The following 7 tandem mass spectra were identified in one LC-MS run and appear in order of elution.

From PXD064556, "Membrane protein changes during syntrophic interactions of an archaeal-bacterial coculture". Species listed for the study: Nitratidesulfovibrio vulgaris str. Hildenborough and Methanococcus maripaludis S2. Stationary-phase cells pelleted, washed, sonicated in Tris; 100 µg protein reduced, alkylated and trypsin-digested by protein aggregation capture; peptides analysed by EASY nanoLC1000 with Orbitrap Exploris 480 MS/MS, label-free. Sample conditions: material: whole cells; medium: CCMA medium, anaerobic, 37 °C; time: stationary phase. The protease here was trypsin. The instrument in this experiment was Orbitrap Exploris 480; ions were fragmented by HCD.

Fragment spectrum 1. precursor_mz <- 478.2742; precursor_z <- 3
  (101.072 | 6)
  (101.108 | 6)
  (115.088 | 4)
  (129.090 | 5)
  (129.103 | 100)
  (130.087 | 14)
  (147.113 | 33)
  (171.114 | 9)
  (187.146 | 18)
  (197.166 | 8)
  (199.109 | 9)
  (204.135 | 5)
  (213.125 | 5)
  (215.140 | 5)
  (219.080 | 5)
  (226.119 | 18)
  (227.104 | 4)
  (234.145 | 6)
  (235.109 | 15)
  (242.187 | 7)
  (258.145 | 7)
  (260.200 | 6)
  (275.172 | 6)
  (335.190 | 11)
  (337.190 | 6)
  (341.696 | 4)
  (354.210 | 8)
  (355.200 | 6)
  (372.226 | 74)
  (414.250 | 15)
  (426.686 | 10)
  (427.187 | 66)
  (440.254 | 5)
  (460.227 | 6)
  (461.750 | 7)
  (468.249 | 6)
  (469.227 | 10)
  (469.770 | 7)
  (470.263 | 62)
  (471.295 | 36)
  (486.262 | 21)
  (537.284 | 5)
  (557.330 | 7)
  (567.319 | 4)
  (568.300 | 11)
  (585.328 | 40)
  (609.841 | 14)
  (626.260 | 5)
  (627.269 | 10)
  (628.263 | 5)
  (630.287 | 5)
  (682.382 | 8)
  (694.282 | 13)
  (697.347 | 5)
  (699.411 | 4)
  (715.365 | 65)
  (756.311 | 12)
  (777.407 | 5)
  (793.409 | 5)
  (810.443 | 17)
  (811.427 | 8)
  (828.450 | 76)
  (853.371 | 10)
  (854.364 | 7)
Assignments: 101.072 [immonium Q], 101.108 [immonium K], 129.103 [y1-H2O+], 130.087 [y1-NH3+], 147.113 [y1+], 187.146 [a2+], 215.140 [b2+], 234.145 [y2+], 471.295 [b4+], 537.284 [y10-NH3++], 609.841 [y11++], 777.407 [y7+]
Sequence: TLKQGKDVESISK
ID confidence: 90%
Matched intensity: 25% | Cleavages seen: 5 of 12 | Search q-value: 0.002

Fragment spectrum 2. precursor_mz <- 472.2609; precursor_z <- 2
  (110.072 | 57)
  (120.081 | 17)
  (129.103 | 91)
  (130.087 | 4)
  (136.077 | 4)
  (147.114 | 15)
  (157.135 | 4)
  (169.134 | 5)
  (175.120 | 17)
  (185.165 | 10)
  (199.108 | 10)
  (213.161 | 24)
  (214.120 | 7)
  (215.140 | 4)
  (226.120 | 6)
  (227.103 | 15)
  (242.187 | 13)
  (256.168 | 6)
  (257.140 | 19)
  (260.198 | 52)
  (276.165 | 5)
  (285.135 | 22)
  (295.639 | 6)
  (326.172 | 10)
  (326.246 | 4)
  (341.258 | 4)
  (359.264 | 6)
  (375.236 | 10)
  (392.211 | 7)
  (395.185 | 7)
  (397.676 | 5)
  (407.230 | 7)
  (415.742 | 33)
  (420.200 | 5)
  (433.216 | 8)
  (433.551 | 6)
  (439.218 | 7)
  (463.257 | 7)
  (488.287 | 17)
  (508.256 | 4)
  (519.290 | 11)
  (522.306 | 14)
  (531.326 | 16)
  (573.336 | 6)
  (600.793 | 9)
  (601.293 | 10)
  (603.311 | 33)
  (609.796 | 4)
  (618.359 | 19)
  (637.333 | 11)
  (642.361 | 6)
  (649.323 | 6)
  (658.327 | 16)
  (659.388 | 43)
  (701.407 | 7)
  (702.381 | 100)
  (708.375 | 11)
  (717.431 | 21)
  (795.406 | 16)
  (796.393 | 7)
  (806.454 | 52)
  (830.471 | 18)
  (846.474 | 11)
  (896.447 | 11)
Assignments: 110.072 [immonium H], 120.081 [immonium F], 175.120 [y1+], 257.140 [a2+], 285.135 [b2+], 395.185 [b3-H2O+], 463.257 [prec-H2O++], 531.326 [y5+], 642.361 [y6-NH3+], 659.388 [y6+], 806.454 [y7+]
Sequence: HFQSVIGR
ID confidence: 99%
Matched intensity: 26% | Cleavages seen: 4 of 7 | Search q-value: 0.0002
Another precursor seems to contribute: VPQGHTSADFVTR/3 at m/z 472.24, with 276.165 [y2+], 375.236 [y3+], 522.306 [y4+], 637.333 [y5+], 795.406 [y7+], 896.447 [y8+]

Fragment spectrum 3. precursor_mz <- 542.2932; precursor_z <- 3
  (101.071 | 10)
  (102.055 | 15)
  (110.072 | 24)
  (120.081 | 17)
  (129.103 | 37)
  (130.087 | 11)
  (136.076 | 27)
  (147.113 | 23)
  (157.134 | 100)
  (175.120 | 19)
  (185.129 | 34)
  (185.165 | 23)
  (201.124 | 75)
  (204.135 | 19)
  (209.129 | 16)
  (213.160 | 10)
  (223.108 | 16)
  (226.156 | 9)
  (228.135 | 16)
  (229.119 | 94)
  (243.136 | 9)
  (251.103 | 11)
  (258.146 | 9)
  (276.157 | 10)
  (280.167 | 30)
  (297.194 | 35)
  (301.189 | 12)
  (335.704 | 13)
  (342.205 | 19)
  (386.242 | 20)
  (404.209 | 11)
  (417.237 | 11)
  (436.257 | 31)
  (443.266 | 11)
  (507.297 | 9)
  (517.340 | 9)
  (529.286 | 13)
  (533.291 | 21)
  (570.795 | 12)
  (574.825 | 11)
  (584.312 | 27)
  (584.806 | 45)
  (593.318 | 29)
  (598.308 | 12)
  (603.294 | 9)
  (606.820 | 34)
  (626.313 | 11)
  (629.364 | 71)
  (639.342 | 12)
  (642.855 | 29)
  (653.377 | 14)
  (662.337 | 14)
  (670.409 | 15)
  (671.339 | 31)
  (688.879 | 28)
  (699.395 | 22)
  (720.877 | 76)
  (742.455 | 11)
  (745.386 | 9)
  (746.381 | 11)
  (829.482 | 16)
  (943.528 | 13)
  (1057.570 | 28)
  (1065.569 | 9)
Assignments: 102.055 [immonium E], 120.081 [immonium F], 129.103 [y1-H2O+], 130.087 [y1-NH3+], 147.113 [y1+], 157.134 [a2+], 185.129 [b2+], 258.146 [y2-H2O+], 276.157 [y2+], 342.205 [internal-IVE], 386.242 [y3-H2O+], 517.340 [y4+], 533.291 [y9++], 574.825 [y10-CH4SO++], 598.308 [y10-NH3++], 606.820 [y10++], 639.342 [y11-CH4SO++], 662.337 [y11-H2O++], 671.339 [y11++], 688.879 [y12-CH4SO++], 720.877 [y12++], 1065.569 [y9+]
Sequence: AIVEFTGKM(+15.99)DLKEK
ID confidence: 99%
Matched intensity: 37% | Cleavages seen: 7 of 13 | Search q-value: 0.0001

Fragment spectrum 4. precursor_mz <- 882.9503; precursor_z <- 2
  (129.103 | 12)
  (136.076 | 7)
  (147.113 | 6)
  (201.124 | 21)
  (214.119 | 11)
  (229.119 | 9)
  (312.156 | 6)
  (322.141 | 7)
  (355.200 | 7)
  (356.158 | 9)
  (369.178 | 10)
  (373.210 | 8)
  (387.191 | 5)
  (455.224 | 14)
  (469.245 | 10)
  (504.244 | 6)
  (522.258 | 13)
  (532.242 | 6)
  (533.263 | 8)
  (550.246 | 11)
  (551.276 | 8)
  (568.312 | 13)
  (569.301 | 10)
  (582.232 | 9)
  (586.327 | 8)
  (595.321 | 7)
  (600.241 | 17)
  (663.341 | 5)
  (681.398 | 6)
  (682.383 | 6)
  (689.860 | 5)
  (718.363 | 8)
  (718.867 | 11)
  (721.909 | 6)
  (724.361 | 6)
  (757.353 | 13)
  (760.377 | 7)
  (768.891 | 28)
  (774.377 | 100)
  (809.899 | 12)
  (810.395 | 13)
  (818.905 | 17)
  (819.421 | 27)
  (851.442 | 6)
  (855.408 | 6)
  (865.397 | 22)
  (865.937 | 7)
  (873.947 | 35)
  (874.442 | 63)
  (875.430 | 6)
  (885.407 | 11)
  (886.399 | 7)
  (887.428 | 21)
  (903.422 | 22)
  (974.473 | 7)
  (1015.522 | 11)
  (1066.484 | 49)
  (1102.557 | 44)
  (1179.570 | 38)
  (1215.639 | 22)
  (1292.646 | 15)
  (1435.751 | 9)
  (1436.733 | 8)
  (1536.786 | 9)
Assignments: 129.103 [y1-H2O+], 136.076 [immonium Y], 147.113 [y1+], 214.119 [b2+], 373.210 [internal-TGTI], 455.224 [b5-H2O+], 568.312 [b6-H2O+], 569.301 [b6-NH3+], 586.327 [b6+], 681.398 [b7-H2O+], 682.383 [b7-NH3+], 757.353 [y8-NH3+], 774.377 [y8+], 873.947 [prec-H2O++], 874.442 [prec-H2O++ isotope], 885.407 [y9-H2O+], 886.399 [y9-NH3+], 903.422 [y9+], 1066.484 [y10+], 1179.570 [y11+], 1292.646 [y12+]
Sequence: VNTGTIIYEPGSSANNK
ID confidence: 99%
Matched intensity: 48% | Cleavages seen: 7 of 16 | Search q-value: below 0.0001
Another precursor seems to contribute: EVTGYISKYERYEK/2 at m/z 882.94, with 229.119 [b2+], 387.191 [b4+], 595.321 [y4+], 663.341 [b6+], 724.361 [y5+], 887.428 [y6+], 1015.522 [y7+], 1102.557 [y8+], 1215.639 [y9+]

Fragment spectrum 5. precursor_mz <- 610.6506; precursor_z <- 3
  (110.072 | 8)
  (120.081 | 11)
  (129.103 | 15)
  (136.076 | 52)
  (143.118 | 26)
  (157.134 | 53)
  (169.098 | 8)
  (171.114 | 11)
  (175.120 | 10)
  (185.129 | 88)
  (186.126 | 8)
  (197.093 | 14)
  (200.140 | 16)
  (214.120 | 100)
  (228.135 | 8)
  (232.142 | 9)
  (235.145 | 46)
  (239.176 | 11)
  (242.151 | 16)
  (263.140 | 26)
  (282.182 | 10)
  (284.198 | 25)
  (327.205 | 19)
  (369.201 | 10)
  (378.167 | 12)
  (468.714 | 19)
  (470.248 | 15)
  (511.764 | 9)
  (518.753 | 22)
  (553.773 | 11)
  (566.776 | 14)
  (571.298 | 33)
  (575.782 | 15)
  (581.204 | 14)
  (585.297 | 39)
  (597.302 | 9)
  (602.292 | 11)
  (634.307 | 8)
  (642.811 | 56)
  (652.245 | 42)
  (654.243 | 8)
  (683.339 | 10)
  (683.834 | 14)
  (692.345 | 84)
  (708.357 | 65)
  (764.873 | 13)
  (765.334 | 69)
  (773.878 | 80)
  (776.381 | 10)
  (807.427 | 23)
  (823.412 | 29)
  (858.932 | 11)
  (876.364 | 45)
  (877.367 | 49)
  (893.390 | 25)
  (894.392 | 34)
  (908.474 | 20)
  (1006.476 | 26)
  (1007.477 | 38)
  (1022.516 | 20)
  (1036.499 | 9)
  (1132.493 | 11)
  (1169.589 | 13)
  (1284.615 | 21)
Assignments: 110.072 [immonium H], 120.081 [immonium F], 136.076 [immonium Y], 143.118 [internal-AV-CO], 157.134 [a2+], 171.114 [internal-AV], 175.120 [y1+], 185.129 [b2+], 232.142 [y2+], 235.145 [internal-VY-CO], 263.140 [internal-VY], 284.198 [b3+], 369.201 [y3+], 378.167 [internal-YVD], 470.248 [y4+], 511.764 [y9++], 571.298 [y5+], 585.297 [y10++], 642.811 [y11++], 683.339 [y12-H2O++], 683.834 [y12-NH3++], 692.345 [y12++], 708.357 [y6+], 764.873 [y13-H2O++], 773.878 [y13++], 807.427 [y7+], 823.412 [y14++], 858.932 [y15++], 908.474 [y8+], 1022.516 [y9+], 1169.589 [y10+], 1284.615 [y11+]
Sequence: LAVYVDFNTVHTTHGR
ID confidence: 99%
Matched intensity: 57% | Cleavages seen: 15 of 15 | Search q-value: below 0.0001

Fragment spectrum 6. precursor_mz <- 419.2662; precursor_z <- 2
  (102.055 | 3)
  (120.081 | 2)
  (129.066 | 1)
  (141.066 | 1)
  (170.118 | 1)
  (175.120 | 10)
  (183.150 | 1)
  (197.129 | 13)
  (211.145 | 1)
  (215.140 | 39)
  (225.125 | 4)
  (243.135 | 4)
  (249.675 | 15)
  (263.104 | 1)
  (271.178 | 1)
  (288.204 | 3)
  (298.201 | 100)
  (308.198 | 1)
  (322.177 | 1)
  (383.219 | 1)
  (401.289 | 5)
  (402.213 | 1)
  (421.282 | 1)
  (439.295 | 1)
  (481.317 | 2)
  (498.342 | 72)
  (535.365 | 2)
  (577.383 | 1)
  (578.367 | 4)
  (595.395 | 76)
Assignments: 102.055 [a1+], 175.120 [y1+], 183.150 [internal-LP-CO], 211.145 [internal-LP], 215.140 [a2+], 225.125 [b2-H2O+], 243.135 [b2+], 249.675 [y4++], 271.178 [y2-NH3+], 288.204 [y2+], 298.201 [y5++], 308.198 [internal-LPP], 322.177 [b3-H2O+], 401.289 [y3+], 421.282 [internal-LPPI], 481.317 [y4-NH3+], 498.342 [y4+], 578.367 [y5-NH3+], 595.395 [y5+]
Sequence: ELPPIIR
ID confidence: 99%
Matched intensity: 93% | Cleavages seen: 5 of 6 | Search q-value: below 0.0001

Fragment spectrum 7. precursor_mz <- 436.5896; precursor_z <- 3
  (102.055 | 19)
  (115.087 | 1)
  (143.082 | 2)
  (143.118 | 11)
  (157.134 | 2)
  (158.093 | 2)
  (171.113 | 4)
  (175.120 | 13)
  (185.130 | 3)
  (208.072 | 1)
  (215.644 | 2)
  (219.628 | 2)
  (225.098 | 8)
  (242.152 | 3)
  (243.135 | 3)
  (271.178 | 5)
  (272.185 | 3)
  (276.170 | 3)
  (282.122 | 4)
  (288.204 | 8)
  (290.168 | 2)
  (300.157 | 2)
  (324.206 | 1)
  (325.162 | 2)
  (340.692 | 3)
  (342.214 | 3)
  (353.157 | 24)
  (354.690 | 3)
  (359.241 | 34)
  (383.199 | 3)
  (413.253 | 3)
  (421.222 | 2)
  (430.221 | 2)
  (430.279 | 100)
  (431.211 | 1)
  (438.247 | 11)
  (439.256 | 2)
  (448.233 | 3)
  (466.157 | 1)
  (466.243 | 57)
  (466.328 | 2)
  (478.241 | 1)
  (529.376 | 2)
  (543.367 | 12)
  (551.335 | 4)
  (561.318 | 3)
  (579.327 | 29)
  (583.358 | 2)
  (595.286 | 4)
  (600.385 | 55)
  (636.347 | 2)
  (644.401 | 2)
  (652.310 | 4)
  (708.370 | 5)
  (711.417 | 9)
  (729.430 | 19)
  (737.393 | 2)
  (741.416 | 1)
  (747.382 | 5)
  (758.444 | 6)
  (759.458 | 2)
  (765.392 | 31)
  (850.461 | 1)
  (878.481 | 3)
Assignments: 102.055 [immonium E], 115.087 [internal-AA-CO], 143.082 [internal-AA], 143.118 [internal-GL-CO], 157.134 [internal-AI-CO], 158.093 [y1-NH3+], 171.113 [internal-GL], 175.120 [y1+], 185.130 [internal-AI], 215.644 [y4++], 225.098 [b2+], 242.152 [internal-GAI], 243.135 [internal-LE], 271.178 [y2-NH3+], 272.185 [y5++], 282.122 [b3+], 288.204 [y2+], 290.168 [b6++], 300.157 [internal-LEG], 325.162 [a4+], 342.214 [y3-NH3+], 353.157 [b4+], 354.690 [b7++], 359.241 [y3+], 383.199 [b8++], 413.253 [y4-NH3+], 430.279 [y4+], 438.247 [a5+], 448.233 [b5-H2O+], 466.243 [b5+], 543.367 [y5+], 551.335 [a6+], 561.318 [b6-H2O+], 579.327 [b6+], 583.358 [y6-NH3+], 600.385 [y6+], 708.370 [b7+], 711.417 [y7-H2O+], 729.430 [y7+], 737.393 [a8+], 747.382 [b8-H2O+], 765.392 [b8+], 878.481 [b9+]
Sequence: SHGAILEGLAALR
ID confidence: 99%
Matched intensity: 92% | Cleavages seen: 11 of 12 | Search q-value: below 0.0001